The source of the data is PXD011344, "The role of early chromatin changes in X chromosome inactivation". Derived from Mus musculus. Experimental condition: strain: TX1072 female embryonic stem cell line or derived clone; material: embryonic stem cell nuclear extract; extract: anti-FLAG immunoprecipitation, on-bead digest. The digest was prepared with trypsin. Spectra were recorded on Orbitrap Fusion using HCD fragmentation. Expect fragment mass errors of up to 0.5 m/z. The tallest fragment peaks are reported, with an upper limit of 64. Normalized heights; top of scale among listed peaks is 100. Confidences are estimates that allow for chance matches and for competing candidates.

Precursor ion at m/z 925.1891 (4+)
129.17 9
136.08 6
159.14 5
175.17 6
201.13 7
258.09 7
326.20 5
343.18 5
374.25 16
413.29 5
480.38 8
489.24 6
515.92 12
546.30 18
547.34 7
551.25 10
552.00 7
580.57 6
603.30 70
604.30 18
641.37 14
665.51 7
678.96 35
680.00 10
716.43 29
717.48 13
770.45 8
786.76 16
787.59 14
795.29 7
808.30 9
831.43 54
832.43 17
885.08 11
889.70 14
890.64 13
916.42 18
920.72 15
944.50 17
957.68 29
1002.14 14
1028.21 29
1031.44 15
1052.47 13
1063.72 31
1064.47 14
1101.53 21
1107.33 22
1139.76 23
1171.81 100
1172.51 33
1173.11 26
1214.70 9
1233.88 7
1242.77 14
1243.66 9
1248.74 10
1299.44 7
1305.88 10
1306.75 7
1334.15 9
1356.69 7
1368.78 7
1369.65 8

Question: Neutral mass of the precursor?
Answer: (m/z − 1.00728) × 4 = 3696.727 Da.

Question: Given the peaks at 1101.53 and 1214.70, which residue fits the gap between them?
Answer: They sit 113.17 apart, and that matches leucine or isoleucine (L/I) (residue mass 113.08).

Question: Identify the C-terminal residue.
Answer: Arginine, i.e. R.

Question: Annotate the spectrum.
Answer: 175.17 [y(1) +R]; 374.25 [y(4) +AAG]; 489.24 [y(5) +D]; 546.30 [y(6) +G]; 603.30 [y(7) +G]; 716.43 [y(8) +L]; 944.50 [y(10) +LD]; 1031.44 [y(11) +S]; 1356.69 [y(15)]; 678.96 [y(15) 2+]; 1028.21 [y(22) 2+]; 1063.72 [y(23) 2+ +A]; 1242.77 [y(26) 2+ +DNE]; 1299.44 [y(27) 2+ +L]; 480.38 [b(8) 2+]; 515.92 [b(9) 2+ +A]; 1101.53 [b(10) +A]; 551.25 [b(10) 2+]; 1214.70 [b(11) +L]; 665.51 [b(12) 2+ +D]; 786.76 [b(14) 2+ +NE]; 957.68 [b(18) 2+]; 1107.33 [b(21) 2+ +PAM]; 1171.81 [b(22) 2+ +E]; 1248.74 [b(24) 2+ +PG]; 1305.88 [b(25) 2+ +N]; 1334.15 [b(26) 2+ +G]; 1368.78 [b(27)-H2O 2+]; 159.14 [a(2)]; 831.43 [y(9) or b(7)]; 920.72 [p-H2O 4+]; 547.34 [y(6) iso1]; 604.30 [y(7) iso1]; 717.48 [y(8) iso1]

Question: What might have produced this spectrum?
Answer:
1. ADLM[Oxidation]DRLQAALDNEAGGRPAMEPGNGSLDLGGDAAGR [0.99]

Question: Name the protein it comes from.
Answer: Heterogeneous nuclear ribonucleoprotein U (Hnrnpu, Q8VEK3), residues 32 to 68.

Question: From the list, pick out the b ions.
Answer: b8, b9, b10, b11, b12, b14, b18, b21, b22, b24, b25 and b26.